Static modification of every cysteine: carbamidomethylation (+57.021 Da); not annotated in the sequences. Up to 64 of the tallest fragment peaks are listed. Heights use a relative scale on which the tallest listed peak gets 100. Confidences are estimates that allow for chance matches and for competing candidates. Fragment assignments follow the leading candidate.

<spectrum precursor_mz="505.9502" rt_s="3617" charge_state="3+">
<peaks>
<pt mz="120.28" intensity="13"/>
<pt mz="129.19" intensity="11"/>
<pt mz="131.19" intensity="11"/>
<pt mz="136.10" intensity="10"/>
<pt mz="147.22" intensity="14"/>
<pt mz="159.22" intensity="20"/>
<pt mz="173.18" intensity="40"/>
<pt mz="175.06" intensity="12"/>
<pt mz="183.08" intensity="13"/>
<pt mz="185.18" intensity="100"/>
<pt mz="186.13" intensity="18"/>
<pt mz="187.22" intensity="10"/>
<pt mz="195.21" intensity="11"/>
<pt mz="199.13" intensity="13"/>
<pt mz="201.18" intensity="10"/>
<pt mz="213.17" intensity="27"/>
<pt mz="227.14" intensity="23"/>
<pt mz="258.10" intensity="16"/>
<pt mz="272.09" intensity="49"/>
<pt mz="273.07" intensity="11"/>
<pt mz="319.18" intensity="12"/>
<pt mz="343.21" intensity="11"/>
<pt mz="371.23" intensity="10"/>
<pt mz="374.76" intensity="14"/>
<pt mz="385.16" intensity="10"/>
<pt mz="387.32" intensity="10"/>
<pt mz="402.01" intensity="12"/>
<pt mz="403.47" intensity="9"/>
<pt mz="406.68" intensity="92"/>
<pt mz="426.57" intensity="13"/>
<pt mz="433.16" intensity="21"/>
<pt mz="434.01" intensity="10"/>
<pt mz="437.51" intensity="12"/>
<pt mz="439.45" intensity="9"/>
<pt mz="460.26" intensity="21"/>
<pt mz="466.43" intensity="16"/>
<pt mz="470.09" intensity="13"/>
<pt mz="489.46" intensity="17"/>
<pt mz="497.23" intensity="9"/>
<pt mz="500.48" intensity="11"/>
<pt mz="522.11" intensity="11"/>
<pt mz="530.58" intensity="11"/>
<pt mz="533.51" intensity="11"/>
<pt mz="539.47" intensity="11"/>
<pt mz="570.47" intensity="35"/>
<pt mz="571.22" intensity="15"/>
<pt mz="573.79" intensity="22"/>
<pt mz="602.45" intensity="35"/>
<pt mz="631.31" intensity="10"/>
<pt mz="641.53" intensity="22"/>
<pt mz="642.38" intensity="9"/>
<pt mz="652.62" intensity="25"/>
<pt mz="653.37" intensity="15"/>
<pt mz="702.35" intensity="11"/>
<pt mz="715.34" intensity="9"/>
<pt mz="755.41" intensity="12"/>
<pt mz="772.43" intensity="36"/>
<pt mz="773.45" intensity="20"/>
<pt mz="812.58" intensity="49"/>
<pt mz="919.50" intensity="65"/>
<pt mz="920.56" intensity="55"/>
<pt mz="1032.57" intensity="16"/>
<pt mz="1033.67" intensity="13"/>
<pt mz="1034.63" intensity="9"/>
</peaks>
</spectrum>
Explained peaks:
ion	m/z
y1	147.22
y4	433.16
y5	570.47
y6	641.53
y7	772.43
y8	919.50
y8²⁺	460.26
y9	1032.57
y11³⁺	406.68
y12²⁺	652.62
b2	213.17
b4	371.23
y1-H2O	129.19
y7-NH3	755.41
b2-H2O	195.21
b10-H2O²⁺	533.51
a2	185.18
imm. F	120.28
y6 isotope	642.38
y7 isotope	773.45
Putative peptide: IVSALIFMAHGTQK [confident, 99%]
Molecular formula: C69H114N18O18S
Calculated mass: 1514.8279 Da
Precursor error: +0.6 ppm
Intensity explained: 44%
Cleavages seen: 10 of 13
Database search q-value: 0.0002
Residues the ladder does not order: I1-V2, G11-Q13

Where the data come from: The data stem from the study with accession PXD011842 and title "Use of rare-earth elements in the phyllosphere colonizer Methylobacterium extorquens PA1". Sample from Methylorubrum extorquens PA1. The sample: strain: PA1; material: bacterial cells; setting: in planta (Arabidopsis thaliana phyllosphere). Proteins were proteolysed with trypsin. The peptide ions were fragmented by HCD; the mass spectrometer was Orbitrap Fusion. Low-resolution MS/MS; allow 0.5 m/z on fragment masses.